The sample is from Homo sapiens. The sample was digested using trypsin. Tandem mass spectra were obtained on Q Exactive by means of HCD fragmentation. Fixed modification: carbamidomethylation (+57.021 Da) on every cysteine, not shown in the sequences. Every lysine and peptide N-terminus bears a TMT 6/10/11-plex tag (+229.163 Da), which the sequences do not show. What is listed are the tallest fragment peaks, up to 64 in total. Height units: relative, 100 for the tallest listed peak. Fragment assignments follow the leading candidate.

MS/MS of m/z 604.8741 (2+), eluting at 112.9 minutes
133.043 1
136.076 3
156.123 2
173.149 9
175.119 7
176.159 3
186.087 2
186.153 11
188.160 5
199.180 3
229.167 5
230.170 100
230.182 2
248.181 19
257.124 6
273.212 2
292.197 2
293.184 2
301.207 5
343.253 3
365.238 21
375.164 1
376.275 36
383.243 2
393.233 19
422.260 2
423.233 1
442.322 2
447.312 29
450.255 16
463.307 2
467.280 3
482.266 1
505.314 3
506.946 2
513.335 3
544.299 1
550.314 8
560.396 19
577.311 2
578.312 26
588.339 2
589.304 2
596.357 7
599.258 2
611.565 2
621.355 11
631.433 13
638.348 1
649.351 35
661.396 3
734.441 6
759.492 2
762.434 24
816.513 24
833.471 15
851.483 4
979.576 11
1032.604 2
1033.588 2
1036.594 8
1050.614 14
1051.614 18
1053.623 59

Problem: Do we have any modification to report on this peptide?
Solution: No, there is none to report.

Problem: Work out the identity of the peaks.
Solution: 376.275: y1, 447.312: y2, 560.396: y3, 631.433: y4, 759.492: y5, 816.513: y6, 393.233: b1, 450.255: b2, 578.312: b3, 649.351: b4, 762.434: b5, 833.471: b6, 365.238: a1, 422.260: a2, 550.314: a3, 621.355: a4, 734.441: a5, 596.357: parent-NH3^2, 186.087: int(GQ), 257.124: int(GQA), 136.076: imm Y, 230.170: whole tag

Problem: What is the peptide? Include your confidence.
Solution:
- YGQALAK, near certain

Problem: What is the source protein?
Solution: Transketolase (TKT, P29401), residues 321 to 327.

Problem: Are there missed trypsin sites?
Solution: No missed sites.

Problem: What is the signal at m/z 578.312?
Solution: The peak at m/z 578.312 is assigned to b3, which represents the first 3 residues (YGQ), charge 1+.

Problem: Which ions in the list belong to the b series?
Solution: b1, b2, b3, b4, b5 and b6.